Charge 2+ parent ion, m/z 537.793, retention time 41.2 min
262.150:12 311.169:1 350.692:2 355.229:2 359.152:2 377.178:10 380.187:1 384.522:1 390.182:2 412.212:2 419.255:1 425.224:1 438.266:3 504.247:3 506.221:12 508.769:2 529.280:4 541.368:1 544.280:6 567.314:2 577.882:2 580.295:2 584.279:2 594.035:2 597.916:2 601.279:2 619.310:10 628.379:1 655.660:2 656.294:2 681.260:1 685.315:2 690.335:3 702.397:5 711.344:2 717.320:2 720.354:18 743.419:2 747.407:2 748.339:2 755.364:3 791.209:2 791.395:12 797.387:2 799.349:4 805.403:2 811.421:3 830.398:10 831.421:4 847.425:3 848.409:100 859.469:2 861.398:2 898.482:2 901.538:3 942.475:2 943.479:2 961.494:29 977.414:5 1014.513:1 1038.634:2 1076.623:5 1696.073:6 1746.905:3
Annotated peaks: 262.150 (y2) | 355.229 (b4) | 377.178 (y3) | 438.266 (b5-H2O) | 506.221 (y4) | 529.280 (precursor-NH3^2) | 619.310 (y5) | 720.354 (y6) | 791.395 (y7) | 830.398 (y8-H2O) | 848.409 (y8) | 943.479 (y9-H2O) | 961.494 (y9)
Top candidate: ILGATIEN(deam)SR (99%)
Molecular formula: C45H79N13O17
Monoisotopic mass: 1073.5717 Da
Share of listed intensity explained: 64%
Backbone bonds with an ion: 8 of 9
Residues the ladder does not order: S9-R10

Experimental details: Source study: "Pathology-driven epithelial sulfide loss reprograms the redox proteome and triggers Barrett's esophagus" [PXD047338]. The sample was prepared from Homo sapiens. Sample conditions: material: esophageal biopsy. Enzyme: trypsin. The mass spectrometer was timsTOF Pro 2.